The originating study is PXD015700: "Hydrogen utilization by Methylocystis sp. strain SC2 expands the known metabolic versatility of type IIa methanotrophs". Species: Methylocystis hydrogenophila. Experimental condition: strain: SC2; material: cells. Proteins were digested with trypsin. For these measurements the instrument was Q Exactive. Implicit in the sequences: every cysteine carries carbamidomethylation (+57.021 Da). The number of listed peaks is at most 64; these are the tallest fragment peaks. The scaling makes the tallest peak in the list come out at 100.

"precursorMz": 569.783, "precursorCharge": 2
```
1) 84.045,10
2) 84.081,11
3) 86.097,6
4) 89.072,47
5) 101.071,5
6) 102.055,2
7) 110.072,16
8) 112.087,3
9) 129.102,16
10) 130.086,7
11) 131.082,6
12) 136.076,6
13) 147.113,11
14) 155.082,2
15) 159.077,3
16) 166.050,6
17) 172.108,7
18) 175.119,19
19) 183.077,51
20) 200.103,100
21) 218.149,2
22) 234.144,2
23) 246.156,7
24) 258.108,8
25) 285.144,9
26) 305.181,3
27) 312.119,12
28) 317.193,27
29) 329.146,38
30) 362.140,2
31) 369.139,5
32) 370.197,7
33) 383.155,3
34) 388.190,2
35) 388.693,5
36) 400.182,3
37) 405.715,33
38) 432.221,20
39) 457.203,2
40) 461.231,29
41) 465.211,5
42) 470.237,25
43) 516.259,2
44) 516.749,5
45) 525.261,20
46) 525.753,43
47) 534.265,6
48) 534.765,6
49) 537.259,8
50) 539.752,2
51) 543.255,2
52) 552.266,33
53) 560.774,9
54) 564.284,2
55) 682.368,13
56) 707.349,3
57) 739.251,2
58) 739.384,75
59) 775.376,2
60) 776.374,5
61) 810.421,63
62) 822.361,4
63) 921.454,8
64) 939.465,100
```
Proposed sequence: AQEAGVHEAAR
Confidence in the match: secure
Mods: none; Elemental formula: C46H75N17O17; Monoisotopic mass: 1137.5527 Da; Intensity explained: 75%; Measured neutral mass: 1137.551 Da; Order not shown by the fragments: V6-E8
Assignments:
```
1) 84.045,10 "immonium E-H2O"
2) 84.081,11 "?"
3) 86.097,6 "?"
4) 89.072,47 "?"
5) 101.071,5 "immonium Q"
6) 102.055,2 "immonium E"
7) 110.072,16 "immonium H"
8) 112.087,3 "immonium R-NH3"
9) 129.102,16 "?"
10) 130.086,7 "?"
11) 131.082,6 "?"
12) 136.076,6 "?"
13) 147.113,11 "?"
14) 155.082,2 "?"
15) 159.077,3 "?"
16) 166.050,6 "?"
17) 172.108,7 "a2"
18) 175.119,19 "y1"
19) 183.077,51 "b2-NH3"
20) 200.103,100 "b2"
21) 218.149,2 "?"
22) 234.144,2 "?"
23) 246.156,7 "y2"
24) 258.108,8 "int. QE"
25) 285.144,9 "?"
26) 305.181,3 "?"
27) 312.119,12 "b3-NH3"
28) 317.193,27 "y3"
29) 329.146,38 "b3"
30) 362.140,2 "?"
31) 369.139,5 "?"
32) 370.197,7 "y7^2"
33) 383.155,3 "b4-NH3"
34) 388.190,2 "?"
35) 388.693,5 "?"
36) 400.182,3 "b4"
37) 405.715,33 "y8^2"
38) 432.221,20 "?"
39) 457.203,2 "b5"
40) 461.231,29 "y9-H2O^2"
41) 465.211,5 "?"
42) 470.237,25 "y9^2"
43) 516.259,2 "?"
44) 516.749,5 "?"
45) 525.261,20 "y10-H2O^2"
46) 525.753,43 "y10-NH3^2"
47) 534.265,6 "y10^2"
48) 534.765,6 "y10^2 iso1"
49) 537.259,8 "?"
50) 539.752,2 "?"
51) 543.255,2 "?"
52) 552.266,33 "?"
53) 560.774,9 "precursor-H2O^2"
54) 564.284,2 "?"
55) 682.368,13 "y6"
56) 707.349,3 "?"
57) 739.251,2 "?"
58) 739.384,75 "y7"
59) 775.376,2 "?"
60) 776.374,5 "?"
61) 810.421,63 "y8"
62) 822.361,4 "?"
63) 921.454,8 "y9-H2O"
64) 939.465,100 "y9"
```